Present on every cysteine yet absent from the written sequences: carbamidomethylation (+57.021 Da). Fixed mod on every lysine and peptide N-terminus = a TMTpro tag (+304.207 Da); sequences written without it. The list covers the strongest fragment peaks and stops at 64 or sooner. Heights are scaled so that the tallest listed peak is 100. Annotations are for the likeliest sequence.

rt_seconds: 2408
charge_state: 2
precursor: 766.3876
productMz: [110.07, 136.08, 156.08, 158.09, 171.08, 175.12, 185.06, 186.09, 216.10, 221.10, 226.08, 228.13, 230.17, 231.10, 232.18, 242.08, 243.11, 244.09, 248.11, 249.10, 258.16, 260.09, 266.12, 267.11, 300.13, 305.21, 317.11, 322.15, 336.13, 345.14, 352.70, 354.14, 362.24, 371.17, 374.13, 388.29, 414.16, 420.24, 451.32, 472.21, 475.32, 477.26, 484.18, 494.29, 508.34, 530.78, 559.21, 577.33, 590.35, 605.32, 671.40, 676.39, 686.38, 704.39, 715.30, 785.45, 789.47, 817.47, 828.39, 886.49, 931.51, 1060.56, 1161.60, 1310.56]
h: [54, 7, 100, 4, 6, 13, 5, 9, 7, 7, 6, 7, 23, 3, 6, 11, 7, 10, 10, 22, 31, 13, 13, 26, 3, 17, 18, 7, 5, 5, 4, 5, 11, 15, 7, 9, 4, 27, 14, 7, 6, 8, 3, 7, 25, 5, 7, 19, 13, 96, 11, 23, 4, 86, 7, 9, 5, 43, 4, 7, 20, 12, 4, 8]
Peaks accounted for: 110.07: imm(H), 156.08: y1+, 158.09: GQ-CO internal, 186.09: GQ internal, 216.10: SQ internal, 226.08: NE-H2O internal, 228.13: QV internal, 231.10: ET internal, 244.09: NE internal, 266.12: y2-H2O+, 267.11: y2-NH3+, 305.21: cleaved tag, 345.14: NET internal, 354.14: y3-NH3+, 371.17: y3+, 420.24: b1+, 472.21: y4+, 477.26: b2+, 577.33: a3+, 605.32: b3+, 676.39: a4+, 686.38: b4-H2O+, 704.39: b4+, 715.30: y6+, 789.47: a5+, 817.47: b5+, 828.39: y7+, 931.51: b6+, 1060.56: b7+, 1161.60: b8+
Peptide call: DGQVINETSQH
Confidence in the match: 99%
Other candidates: n/a
Modified residues: only the fixed ones
Mass error: +0.5 ppm
Organism: Mus musculus
Cleavage: one end was not made by the enzyme
Order not shown by the fragments: S9-Q10

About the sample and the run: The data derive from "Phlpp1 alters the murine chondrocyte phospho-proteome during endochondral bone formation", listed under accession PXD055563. The biological source of the sample is Mus musculus. Sample details: material: chondrocytes; extract: total protein (unenriched); fraction: 04. Cleaved with trypsin. MS used: Orbitrap Fusion Lumos.